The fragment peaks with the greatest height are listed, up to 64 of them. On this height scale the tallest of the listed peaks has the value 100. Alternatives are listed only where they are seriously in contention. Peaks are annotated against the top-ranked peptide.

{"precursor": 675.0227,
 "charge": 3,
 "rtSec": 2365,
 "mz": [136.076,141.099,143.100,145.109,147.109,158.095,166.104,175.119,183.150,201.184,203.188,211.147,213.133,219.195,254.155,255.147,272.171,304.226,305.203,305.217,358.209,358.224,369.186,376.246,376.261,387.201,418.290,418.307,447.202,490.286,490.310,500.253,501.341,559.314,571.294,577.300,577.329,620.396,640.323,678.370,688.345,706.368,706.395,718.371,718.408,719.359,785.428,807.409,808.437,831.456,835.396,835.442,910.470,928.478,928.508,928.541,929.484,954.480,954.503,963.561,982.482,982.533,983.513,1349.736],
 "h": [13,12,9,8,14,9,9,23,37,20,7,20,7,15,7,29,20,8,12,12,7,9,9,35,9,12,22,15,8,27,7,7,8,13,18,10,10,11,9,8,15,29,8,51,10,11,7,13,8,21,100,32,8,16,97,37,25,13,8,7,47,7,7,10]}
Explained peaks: {"y(1)-NH3": 158.095, "y(1)": 175.119, "y(2)-NH3": 255.147, "y(2)": 272.171, "internal FIP": 358.209, "y(3)-NH3": 369.186, "b(1)": 376.246, "b(2)": 490.286, "y(4)": 500.253, "b(3)-H2O": 559.314, "y(5)": 571.294, "b(3)": 577.329, "a(4)": 678.370, "b(4)-H2O": 688.345, "b(4)": 706.368, "y(6)": 718.371, "a(5)": 807.409, "y(7)": 831.456, "b(5)": 835.396, "y(8)": 928.508, "a(6)": 954.480, "b(6)": 982.482}
Sequences that fit:
- (+304.21)-ANSEEFIPIFANNPR: 0.99
Elemental formula: C84[13C]7H139N24[15N]O27 | Intensity explained: 53% | Bonds covered: 13 of 14 | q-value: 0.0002 | From protein: Vacuolar protein sorting-associated protein 11 homolog (VPS11, A0ABI7ZQN3) | Neutral mass: 2022.046 Da | Order not fixed by the main ion series: none

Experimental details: The sample originates from Felis catus. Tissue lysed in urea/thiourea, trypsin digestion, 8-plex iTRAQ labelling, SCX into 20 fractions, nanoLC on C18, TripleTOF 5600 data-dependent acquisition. Recorded for this sample: time: 7 days post-infection. Proteins were digested with trypsin. The experiment used TripleTOF 5600 as its mass spectrometer.